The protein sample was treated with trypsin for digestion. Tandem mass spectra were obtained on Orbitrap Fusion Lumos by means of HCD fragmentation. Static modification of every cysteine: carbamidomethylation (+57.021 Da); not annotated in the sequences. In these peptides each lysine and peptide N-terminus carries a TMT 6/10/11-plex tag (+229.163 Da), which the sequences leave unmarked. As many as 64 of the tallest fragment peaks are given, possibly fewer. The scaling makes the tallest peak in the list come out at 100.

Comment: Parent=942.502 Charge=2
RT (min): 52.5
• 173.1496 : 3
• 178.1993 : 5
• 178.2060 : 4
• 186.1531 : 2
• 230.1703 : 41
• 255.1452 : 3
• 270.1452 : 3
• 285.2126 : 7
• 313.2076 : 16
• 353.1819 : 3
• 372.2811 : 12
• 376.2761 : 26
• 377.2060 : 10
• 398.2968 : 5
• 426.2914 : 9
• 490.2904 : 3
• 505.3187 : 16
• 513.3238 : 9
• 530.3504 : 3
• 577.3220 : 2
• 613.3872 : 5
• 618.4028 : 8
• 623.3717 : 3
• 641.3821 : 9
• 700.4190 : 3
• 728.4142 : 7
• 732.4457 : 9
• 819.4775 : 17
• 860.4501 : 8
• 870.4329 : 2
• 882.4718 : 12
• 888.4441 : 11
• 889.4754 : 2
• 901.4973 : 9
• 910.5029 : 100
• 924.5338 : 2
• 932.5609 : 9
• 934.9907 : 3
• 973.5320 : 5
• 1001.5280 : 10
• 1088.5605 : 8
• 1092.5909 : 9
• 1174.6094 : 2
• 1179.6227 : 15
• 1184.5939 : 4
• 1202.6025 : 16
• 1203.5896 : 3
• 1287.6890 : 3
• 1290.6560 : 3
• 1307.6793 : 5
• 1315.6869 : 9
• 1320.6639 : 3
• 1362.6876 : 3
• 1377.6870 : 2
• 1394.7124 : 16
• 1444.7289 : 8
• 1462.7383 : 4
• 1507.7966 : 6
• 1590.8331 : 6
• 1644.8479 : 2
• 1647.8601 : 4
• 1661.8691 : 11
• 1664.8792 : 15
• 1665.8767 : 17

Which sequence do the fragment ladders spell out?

Precursor (2+) at m/z 942.502: neutral mass 1882.989 Da.

The y series goes from the C-terminus, and its starting value is water plus a proton (19.018):
y1 376.2761: +357.2583 = K(+229.16)
y2 505.3187: +129.0426 = E
y3 618.4028: +113.0841 = L/I
y4 732.4457: +114.0429 = N
y5 819.4775: +87.0318 = S
y6 932.5609: +113.0834 = L/I
y7 1092.5909: +160.0300 = C(+57.02)
y8 1179.6227: +87.0318 = S
y9 1307.6793: +128.0566 = Q
y10 1394.7124: +87.0331 = S
y11 1507.7966: +113.0842 = L/I
Difference between MH+ and the last y ion: 376.20 = M(+15.99) with the terminal +229.16

b ladder, starting at 1.007 for a proton, read from the N-terminus:
b1 377.2060: +376.1987 = M(+15.99) with the terminal +229.16
b2 490.2904: +113.0844 = L/I
b3 577.3220: +87.0316 = S

The peptide M(+15.99)ISQSCLSNIEK is the match, with a theoretical mass of 1882.990 Da. The steps do not tell L from I, so the letters chosen there are not shown by the ladders.

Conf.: firm
Fragment assignments:
- 910.5029: precursor-CH4SO²⁺
- 230.1703: cleaved tag
- 376.2761: y1
- 819.4775: y5
- 1202.6025: b9-CH4SO
- 505.3187: y2
- 1394.7124: y10
- 1179.6227: y8
- 888.4441: b6-CH4SO
- 1001.5280: b7-CH4SO
- 377.2060: b1
- 641.3821: b4-CH4SO
- 513.3238: b3-CH4SO
- 426.2914: b2-CH4SO
- 732.4457: y4
- 1315.6869: b10-CH4SO
- 1092.5909: y7
- 932.5609: y6
- 618.4028: y3
- 1088.5605: b8-CH4SO
- 1444.7289: b11-CH4SO
- 728.4142: b5-CH4SO
- 1507.7966: y11
- 1307.6793: y9
- 490.2904: b2
- 1290.6560: y9-NH3
- 1377.6870: y10-NH3
- 577.3220: b3